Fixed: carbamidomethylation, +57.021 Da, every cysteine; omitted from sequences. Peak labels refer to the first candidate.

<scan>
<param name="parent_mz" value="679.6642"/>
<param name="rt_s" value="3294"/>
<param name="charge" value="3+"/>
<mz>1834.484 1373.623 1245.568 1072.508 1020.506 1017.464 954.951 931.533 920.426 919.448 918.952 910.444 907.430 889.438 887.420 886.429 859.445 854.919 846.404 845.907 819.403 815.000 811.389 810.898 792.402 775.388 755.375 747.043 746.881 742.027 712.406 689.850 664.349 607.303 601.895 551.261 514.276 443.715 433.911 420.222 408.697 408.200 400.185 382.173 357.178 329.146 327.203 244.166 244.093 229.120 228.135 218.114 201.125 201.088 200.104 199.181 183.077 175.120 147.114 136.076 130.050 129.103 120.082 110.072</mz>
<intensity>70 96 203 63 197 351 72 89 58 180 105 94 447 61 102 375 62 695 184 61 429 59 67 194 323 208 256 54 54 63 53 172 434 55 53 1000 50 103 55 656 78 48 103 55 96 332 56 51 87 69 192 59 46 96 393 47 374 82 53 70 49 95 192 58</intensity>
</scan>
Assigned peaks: b1 130.050 | y1 175.120 | b2-H2O 183.077 | AQ internal 200.104 | b2 201.088 | LD-CO internal 201.125 | LD internal 229.120 | DQ internal 244.093 | b3 329.146 | LDQ internal 357.178 | b4-H2O 382.173 | b4 400.185 | b7²⁺ 408.200 | y4 420.222 | b8²⁺ 443.715 | y5 551.261 | y6 664.349 | y12²⁺ 689.850 | y13²⁺ 755.375 | y7-NH3 775.388 | y7 792.402 | y14-NH3²⁺ 810.898 | y14²⁺ 819.403 | y15-H2O²⁺ 845.907 | y15-NH3²⁺ 846.404 | y15²⁺ 854.919 | b8 886.429 | y8 907.430 | y16-NH3²⁺ 910.444 | y16²⁺ 918.952 | y16²⁺+i 919.448 | b9 1017.464 | y9 1020.506 | b11 1245.568 | b12 1373.623
Candidate sequences:
- [+42.0106]-SAQAQMRAMLDQLMGTSR, probability 0.99
Modifications: acetylation on the N-terminus
Theoretical neutral mass: 2035.9602 Da
Bonds covered: 15 of 17
From protein: Putative RNA-binding protein Luc7-like 2 (LUC7L2, Q9Y383)
Position in protein: 2-19
Organism: Homo sapiens
Observed mass: 2035.971 Da
Order not fixed by the main ion series: G15-S17

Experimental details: The sample was taken from Homo sapiens. Enzyme: trypsin. Fragmentation method: HCD.